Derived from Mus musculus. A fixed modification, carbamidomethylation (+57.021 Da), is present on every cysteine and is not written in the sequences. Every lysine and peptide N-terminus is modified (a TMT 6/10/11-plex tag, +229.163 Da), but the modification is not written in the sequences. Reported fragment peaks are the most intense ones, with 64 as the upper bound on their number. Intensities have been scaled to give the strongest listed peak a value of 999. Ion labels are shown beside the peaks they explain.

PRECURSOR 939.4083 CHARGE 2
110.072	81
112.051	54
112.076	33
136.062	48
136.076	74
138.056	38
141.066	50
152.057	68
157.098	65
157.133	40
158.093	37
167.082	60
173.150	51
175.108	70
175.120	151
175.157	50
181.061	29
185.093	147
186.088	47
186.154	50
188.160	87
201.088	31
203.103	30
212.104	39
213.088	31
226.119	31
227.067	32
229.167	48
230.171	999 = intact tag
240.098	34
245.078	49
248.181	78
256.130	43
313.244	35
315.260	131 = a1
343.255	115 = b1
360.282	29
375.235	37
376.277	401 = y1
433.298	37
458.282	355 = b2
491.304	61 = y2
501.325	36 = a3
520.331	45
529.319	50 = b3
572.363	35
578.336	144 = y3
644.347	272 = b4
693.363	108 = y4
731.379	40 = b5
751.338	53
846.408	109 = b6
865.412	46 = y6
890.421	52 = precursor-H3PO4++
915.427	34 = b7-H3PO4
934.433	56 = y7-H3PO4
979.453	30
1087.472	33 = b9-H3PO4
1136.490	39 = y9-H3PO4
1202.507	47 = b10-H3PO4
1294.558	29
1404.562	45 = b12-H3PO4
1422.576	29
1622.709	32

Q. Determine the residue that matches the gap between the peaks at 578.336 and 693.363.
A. The spacing of 115.027 matches aspartate (D), whose residue mass is 115.027.

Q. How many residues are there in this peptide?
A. It contains 13 residues.

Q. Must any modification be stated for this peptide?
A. Yes, modified as follows: phosphorylation on S7.

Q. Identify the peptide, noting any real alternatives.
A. LDADSDS(+79.97)GDDSDK
Match confidence: 0.99
Other possibilities: -

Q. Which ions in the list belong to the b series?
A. b1, b2, b3, b4, b5 and b6.

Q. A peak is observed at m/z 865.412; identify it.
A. That peak, m/z 865.412, is y6: the last 6 residues (GDDSDK), charge 1+.

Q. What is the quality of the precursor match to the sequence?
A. The error is +2.1 ppm, given a calculated m/z of 939.4063.

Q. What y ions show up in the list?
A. y1, y2, y3, y4 and y6.